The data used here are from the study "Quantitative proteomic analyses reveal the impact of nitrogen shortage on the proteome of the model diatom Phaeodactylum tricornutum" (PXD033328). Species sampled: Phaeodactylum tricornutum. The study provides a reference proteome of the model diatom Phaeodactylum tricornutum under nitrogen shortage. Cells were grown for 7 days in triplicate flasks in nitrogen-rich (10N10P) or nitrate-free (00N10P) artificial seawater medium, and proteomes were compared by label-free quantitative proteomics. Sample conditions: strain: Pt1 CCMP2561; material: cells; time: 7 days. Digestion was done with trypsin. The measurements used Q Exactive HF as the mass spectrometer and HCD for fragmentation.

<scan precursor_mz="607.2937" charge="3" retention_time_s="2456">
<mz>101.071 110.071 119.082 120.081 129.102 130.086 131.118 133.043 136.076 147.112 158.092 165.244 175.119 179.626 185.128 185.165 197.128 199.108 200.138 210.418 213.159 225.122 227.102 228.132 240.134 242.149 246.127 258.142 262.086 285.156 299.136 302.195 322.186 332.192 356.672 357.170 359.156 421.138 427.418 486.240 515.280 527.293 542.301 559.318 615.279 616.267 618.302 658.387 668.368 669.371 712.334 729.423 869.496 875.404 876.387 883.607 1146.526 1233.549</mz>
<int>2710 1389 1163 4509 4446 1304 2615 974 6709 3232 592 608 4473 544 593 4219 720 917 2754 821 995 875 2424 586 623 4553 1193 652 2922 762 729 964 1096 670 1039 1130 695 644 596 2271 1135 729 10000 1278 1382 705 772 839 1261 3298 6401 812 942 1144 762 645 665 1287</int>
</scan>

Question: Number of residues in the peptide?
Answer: The peptide has 16 residues.

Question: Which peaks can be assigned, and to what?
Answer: 110.07 = Imm-H, 133.04 = Imm-C(cam), 136.08 = Imm-Y, 158.09 = y1-NH3+, 175.12 = y1+, 185.17 = a2+, 213.16 = b2+, 299.14 = y5-H2O++, 356.67 = y6++, 359.16 = int SGVD, 486.24 = y4+, 615.28 = y5+, 712.33 = y6+, 875.40 = y7+, 1146.53 = y10+, 1233.55 = y11+

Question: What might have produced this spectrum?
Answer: VLTC[Carbamidomethyl]ISGVDYPESSHR 99%

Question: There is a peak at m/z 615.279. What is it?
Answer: It is y5+ at m/z 615.279: the last 5 residues (ESSHR), charge 1+.

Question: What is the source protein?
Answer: NADH dehydrogenase subunit 9-ribosomal protein S14 fusion protein (nad9-rps14, A0A6G7IVZ7), residues 50 to 65.

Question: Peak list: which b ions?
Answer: b2.